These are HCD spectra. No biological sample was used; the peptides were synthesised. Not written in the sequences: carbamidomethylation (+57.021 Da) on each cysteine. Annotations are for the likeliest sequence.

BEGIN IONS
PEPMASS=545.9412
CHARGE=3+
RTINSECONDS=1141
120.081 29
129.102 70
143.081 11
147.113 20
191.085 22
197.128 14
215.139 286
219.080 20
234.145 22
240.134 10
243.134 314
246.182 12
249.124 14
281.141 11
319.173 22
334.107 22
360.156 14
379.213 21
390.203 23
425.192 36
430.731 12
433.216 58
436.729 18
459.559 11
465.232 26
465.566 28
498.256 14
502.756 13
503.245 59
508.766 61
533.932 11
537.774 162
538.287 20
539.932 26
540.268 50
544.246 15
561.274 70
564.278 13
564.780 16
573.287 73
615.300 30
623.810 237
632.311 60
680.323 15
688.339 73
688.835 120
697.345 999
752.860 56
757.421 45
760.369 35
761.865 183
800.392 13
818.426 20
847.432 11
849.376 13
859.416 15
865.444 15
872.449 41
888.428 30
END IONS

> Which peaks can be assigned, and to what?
{"y3 +GSR": 319.173, "y4 +N": 433.216, "y5 +Q": 561.274, "y5²⁺": 281.141, "y6 +A": 632.311, "y7 +Q": 760.369, "y8 +Q": 888.428, "y9²⁺ +K": 508.766, "y10²⁺ +E": 573.287, "y11²⁺ +T": 623.810, "y12²⁺ +F": 697.345, "y12³⁺": 465.232, "y13²⁺ +E": 761.865, "b2 +LE": 243.134, "b3 +F": 390.203, "b8²⁺": 502.756, "y5-NH3": 544.246, "y10-H2O²⁺": 564.278, "y11-NH3²⁺": 615.300, "y12-H2O²⁺": 688.339, "y12-NH3²⁺": 688.835, "y13-H2O²⁺": 752.860, "b7-NH3": 859.416, "a2": 215.139, "parent-NH3³⁺": 540.268, "internal FT": 249.124, "imm F": 120.081, "y12³⁺+i": 465.566, "y10-H2O²⁺+i": 564.780}

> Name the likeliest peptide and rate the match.
LEFTEKQQAQNGSR [confident, 99%]